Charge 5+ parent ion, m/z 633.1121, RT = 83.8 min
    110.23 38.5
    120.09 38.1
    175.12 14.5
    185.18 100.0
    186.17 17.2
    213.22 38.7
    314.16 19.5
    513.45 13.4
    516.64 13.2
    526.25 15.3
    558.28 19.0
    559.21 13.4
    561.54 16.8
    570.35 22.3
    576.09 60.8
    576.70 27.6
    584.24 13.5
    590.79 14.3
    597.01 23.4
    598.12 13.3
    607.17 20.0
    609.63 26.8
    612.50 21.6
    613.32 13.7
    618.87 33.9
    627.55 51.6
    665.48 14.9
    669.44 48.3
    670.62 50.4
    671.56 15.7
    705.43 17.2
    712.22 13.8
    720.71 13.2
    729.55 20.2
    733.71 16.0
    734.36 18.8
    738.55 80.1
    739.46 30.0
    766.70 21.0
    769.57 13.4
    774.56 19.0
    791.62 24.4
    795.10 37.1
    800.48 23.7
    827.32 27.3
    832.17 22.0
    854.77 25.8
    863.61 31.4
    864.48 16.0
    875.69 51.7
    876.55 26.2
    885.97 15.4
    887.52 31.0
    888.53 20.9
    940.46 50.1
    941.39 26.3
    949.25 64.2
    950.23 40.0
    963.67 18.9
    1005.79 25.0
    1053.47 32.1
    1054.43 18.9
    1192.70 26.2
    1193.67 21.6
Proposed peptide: VLAEMGHGDEIIFSDAHFPAHSMGPQVIR (0.99)
Error: +0.6 ppm
Bonds covered: 14 of 28
Order taken from the database: V1-L2, A3-G6, G8-I11, A16-F18, P19-H21, P25-I28
Annotated peaks: 175.12 [y1+], 612.50 [y5+], 669.44 [y6+], 800.48 [y7+], 887.52 [y8+], 1192.70 [y11+], 597.01 [y11++], 774.56 [y14++], 832.17 [y15++], 875.69 [y16++], 949.25 [y17++], 1005.79 [y18++], 854.77 [y23+++], 213.22 [b2+], 738.55 [b7+], 526.25 [b5-H2O+], 185.18 [a2+], 670.62 [y12++ or y18+++], 110.23 [immonium H], 120.09 [immonium F], 739.46 [b7+ isotope], 888.53 [y8+ isotope], 1193.67 [y11+ isotope]

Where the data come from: For digestion, trypsin was used. Tandem mass spectra were obtained on Orbitrap Fusion by means of HCD fragmentation. Low-resolution MS/MS; allow 0.5 m/z on fragment masses.